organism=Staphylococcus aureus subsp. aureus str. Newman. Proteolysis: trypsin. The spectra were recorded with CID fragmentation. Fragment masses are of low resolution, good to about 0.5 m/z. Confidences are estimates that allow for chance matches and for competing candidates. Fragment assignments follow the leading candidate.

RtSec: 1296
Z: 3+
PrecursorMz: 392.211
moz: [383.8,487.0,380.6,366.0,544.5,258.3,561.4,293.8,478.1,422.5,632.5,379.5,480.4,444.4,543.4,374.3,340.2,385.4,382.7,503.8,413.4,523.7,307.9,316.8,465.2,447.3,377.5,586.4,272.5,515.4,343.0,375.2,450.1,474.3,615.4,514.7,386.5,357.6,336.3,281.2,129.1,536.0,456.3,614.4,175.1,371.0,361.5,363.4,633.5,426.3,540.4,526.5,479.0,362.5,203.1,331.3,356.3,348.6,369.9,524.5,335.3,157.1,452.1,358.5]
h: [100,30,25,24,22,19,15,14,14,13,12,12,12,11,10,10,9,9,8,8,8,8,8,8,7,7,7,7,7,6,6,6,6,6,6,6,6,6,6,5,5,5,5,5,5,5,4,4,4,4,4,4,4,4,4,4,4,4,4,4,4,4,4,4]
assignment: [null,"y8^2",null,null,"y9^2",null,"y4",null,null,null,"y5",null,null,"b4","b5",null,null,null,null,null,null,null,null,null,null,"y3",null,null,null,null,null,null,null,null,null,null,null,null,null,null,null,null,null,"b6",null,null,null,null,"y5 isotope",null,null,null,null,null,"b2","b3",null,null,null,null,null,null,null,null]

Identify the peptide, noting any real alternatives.
SDKIVANYHK
Assignment confidence: 0.99

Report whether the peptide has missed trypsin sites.
Cleavage was missed after K3, for a total of 1.